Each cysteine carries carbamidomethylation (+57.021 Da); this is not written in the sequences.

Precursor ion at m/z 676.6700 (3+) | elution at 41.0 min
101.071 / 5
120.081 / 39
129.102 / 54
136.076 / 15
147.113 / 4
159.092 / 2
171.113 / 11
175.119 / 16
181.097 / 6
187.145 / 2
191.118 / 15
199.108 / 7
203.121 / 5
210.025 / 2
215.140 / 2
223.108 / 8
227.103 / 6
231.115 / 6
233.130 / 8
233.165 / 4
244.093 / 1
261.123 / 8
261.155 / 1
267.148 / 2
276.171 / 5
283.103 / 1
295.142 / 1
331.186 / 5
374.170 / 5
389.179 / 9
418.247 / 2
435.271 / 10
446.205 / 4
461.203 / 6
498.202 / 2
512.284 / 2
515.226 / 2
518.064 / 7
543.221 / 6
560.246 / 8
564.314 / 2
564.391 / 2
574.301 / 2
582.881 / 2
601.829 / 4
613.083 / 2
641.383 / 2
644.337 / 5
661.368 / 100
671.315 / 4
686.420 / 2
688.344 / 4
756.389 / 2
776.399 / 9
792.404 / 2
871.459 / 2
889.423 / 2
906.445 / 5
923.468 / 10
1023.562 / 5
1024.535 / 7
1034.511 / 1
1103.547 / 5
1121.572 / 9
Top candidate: AFKPYQGNPTFDPEFIR with an M+1 precursor
Est. probability: 85%
Chemical formula: C96H135N23O26; Calculated monoisotopic mass: 2025.9949 Da; Intensity explained: 68%; Cleavages seen: 8 of 16; Precursor neutral mass: 2026.988 Da (M+1 peak)
Ion assignments: {"175.119": "y1", "435.271": "y3", "564.314": "y4", "661.368": "y5", "331.186": "y5²⁺", "776.399": "y6", "923.468": "y7", "1121.572": "y9", "792.404": "b7", "906.445": "b8", "418.247": "y3-NH3", "644.337": "y5-NH3", "1103.547": "y9-H2O", "889.423": "b8-NH3", "191.118": "a2", "171.113": "internal PT-CO", "181.097": "internal PT-H2O", "199.108": "internal PT", "227.103": "internal PE", "233.130": "internal PY-CO", "261.123": "internal PY", "276.171": "internal FK", "374.170": "internal PEF", "389.179": "internal PYQ", "446.205": "internal PYQG", "461.203": "internal PTFD", "560.246": "internal PYQGN", "101.071": "immonium Q", "120.081": "immonium F", "136.076": "immonium Y"}

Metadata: Sample origin: Homo sapiens. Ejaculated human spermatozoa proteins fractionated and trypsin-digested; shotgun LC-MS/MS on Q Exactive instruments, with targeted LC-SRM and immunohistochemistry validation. Proteolysis: trypsin. Fragmentation: HCD.